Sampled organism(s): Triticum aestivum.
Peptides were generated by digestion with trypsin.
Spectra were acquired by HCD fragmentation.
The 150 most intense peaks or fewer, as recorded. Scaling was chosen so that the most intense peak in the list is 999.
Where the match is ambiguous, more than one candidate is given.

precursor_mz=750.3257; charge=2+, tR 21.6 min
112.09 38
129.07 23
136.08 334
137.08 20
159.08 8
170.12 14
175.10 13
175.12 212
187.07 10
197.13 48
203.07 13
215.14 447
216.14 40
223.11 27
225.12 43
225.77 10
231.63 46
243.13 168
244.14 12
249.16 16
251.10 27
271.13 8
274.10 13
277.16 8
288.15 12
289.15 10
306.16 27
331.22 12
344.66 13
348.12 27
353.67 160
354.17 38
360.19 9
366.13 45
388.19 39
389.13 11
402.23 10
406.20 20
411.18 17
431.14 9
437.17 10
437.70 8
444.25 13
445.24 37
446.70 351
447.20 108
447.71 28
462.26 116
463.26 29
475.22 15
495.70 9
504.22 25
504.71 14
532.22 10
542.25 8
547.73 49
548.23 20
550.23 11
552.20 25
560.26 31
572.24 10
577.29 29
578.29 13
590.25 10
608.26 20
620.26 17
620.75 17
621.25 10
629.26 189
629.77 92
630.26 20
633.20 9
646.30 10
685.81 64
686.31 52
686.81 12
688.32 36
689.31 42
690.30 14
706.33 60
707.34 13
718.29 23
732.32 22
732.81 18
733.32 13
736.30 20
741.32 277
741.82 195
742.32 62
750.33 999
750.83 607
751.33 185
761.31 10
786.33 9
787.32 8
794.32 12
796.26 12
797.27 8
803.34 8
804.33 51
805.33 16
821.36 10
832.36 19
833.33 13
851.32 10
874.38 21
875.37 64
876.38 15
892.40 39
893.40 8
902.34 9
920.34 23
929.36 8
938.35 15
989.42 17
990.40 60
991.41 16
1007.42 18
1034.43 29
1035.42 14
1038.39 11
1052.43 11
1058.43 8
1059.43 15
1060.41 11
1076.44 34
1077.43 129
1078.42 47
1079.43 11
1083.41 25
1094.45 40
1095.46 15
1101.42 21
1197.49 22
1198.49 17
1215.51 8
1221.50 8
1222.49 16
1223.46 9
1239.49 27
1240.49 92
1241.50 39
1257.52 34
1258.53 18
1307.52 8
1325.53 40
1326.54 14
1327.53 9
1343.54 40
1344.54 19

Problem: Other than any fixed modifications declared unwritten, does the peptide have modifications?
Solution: No.

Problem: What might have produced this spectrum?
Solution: EIYSDADEDMRR
Chance of being right: 0.99

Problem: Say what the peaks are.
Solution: 750.33 (precursor 2+), 750.83 (precursor 2+ isotope), 215.14 (a(2)), 446.70 (y(7) 2+), 136.08 (Imm-Y), 741.32 (precursor-H2O 2+), 175.12 (y(1)), 741.82 (precursor-H2O 2+ isotope), 629.26 (y(10) 2+), 751.33 (precursor 2+ 2nd isotope), 243.13 (b(2)), 1077.43 (y(9)-NH3), 462.26 (y(3)), 447.20 (y(7) 2+ isotope), 629.77 (y(10) 2+ isotope), 1240.49 (y(10)-NH3), 875.37 (y(7)-NH3), 685.81 (y(11) 2+), 742.32 (precursor-H2O 2+ 2nd isotope), 706.33 (y(5)), 990.40 (y(8)-NH3), 686.31 (y(11) 2+ isotope), 804.33 (y(6)-NH3), 547.73 (y(9) 2+), 1078.42 (y(9)-NH3 isotope), 366.13 (internal-YSD), 225.12 (b(2)-H2O), 689.31 (y(5)-NH3), 1094.45 (y(9)), 216.14 (a(2) isotope), 1325.53 (b(11)), 388.19 (b(3)-H2O), 1241.50 (y(10)-NH3 isotope), 892.40 (y(7)), 112.09 (Imm-R-NH3), 445.24 (y(3)-NH3), 688.32 (y(5)-H2O), 1257.52 (y(10)), 1076.44 (y(9)-H2O), 560.26 (y(4)-NH3), 577.29 (y(4)), 463.26 (y(3) isotope), 447.71 (y(7) 2+ 2nd isotope), 348.12 (internal-YSD-H2O), 223.11 (internal-YS-CO), 251.10 (internal-YS), 504.22 (y(8) 2+), 874.38 (y(7)-H2O), 608.26 (b(5)), 548.23 (y(9) 2+ isotope), 137.08 (Imm-Y isotope), 406.20 (b(3)), 1258.53 (y(10) isotope), 1007.42 (y(8)), 620.75 (y(10)-NH3 2+), 411.18 (y(6) 2+), 989.42 (y(8)-H2O), 620.26 (y(10)-H2O 2+), 805.33 (y(6)-NH3 isotope), 249.16 (internal-IY-CO), 991.41 (y(8)-NH3 isotope), 475.22 (b(4)-H2O), 876.38 (y(7)-NH3 isotope), 1095.46 (y(9) isotope), 504.71 (y(8) 2+ isotope), 1326.54 (b(11) isotope), 203.07 (internal-SD), 578.29 (y(4) isotope), 707.34 (y(5) isotope), 444.25 (y(3)-H2O), 274.10 (internal-SDA), 686.81 (y(11) 2+ 2nd isotope), 288.15 (internal-MR), 331.22 (y(2)), 794.32 (b(7)), 244.14 (b(2) isotope), 389.13 (internal-SDAD), 1079.43 (y(9)-NH3 2nd isotope), 1038.39 (b(9)), 590.25 (b(5)-H2O), 532.22 (internal-EDMR), 187.07 (internal-DA), 621.25 (y(10)-NH3 2+ isotope), 437.17 (internal-YSDA), 821.36 (y(6)), 431.14 (internal-DADE), 495.70 (y(8)-NH3 2+), 1327.53 (b(11) 2nd isotope), 1307.52 (b(11)-H2O), 893.40 (y(7) isotope), 803.34 (y(6)-H2O), 277.16 (internal-IY), 437.70 (y(7)-H2O 2+), 159.08 (internal-DA-CO)

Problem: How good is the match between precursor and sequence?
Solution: By calculation the m/z is 750.3252, which means an error of +0.7 ppm.

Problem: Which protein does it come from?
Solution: Protein SGT1 homolog (A0A3B6GRW0), residues 371 to 382 (shared; other genes: 9).

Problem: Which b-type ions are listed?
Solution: b2, b3, b5, b7, b9 and b11.